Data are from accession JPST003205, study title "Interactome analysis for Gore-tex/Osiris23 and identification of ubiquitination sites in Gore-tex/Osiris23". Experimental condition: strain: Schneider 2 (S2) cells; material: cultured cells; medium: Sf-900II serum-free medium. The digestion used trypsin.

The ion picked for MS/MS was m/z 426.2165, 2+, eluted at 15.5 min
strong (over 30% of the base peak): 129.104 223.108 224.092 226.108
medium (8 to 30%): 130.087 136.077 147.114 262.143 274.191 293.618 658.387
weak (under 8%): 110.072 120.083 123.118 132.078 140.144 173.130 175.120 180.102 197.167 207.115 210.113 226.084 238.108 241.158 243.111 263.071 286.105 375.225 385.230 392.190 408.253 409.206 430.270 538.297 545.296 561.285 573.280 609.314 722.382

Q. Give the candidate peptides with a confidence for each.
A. NQAYIDK (98%)

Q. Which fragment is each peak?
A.
- 129.104: y1-H2O+
- 130.087: y1-NH3+
- 136.077: imm(Y)
- 147.114: y1+
- 226.084: b2-NH3+
- 243.111: b2+
- 262.143: y2+
- 375.225: y3+
- 538.297: y4+
- 573.280: b5-NH3+
- 609.314: y5+

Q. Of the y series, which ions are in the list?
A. y1, y2, y3, y4 and y5.

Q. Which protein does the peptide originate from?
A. Aluminum tubes, isoform G (alt, Q960Y8), residues 392 to 398.

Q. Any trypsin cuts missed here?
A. Zero.

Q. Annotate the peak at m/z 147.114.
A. The peak at m/z 147.114 is the ion y1+, which here means the last residue (K), charge 1+.